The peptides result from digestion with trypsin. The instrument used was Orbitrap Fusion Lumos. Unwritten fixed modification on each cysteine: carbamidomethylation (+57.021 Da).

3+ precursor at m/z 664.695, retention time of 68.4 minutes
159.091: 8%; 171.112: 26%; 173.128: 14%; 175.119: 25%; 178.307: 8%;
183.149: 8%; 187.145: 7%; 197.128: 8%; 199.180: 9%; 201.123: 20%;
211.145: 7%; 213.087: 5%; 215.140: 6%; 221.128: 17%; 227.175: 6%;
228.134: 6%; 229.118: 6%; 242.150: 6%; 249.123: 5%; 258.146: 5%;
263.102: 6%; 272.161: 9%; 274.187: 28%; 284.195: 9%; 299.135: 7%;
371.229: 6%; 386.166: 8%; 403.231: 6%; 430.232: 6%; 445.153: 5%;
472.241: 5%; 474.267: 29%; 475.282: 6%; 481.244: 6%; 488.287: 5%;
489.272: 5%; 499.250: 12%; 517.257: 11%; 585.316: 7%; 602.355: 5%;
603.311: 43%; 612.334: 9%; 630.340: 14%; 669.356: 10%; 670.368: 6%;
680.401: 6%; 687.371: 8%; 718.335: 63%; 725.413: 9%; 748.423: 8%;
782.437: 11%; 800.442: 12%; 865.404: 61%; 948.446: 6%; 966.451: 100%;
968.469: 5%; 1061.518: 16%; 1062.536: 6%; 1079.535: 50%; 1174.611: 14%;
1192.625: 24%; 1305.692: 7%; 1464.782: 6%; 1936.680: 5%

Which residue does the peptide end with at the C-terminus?
Arginine, R.

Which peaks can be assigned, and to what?
y1 +R: 175.119
y2 +V: 274.187
y3 +E: 403.231
y4 +A: 474.267
y5 +E: 603.311
y6 +D: 718.335
y7 +F: 865.404
y8 +T: 966.451
y9 +L: 1079.535
y10 +L: 1192.625
y11 +L: 1305.692
b2 +GI: 171.112
b3 +L: 284.195
b4 +S: 371.229
b8: 687.371
b9 +L: 800.442
y8-H2O: 948.446
y9-H2O: 1061.518
y10-H2O: 1174.611
b8-H2O: 669.356
b9-H2O: 782.437
LS-CO internal: 173.128
LT-CO internal: 187.145
LT-H2O internal: 197.128
IL-CO internal: 199.180
LS internal: 201.123
LT internal: 215.140
TF-CO internal: 221.128
IL internal: 227.175
EV internal: 229.118
TF internal: 249.123
LSG internal: 258.146
FD internal: 263.102
SAL internal: 272.161
DEAE internal: 445.153

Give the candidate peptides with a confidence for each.
GILSGTSALLLTFDEAEVR [99%]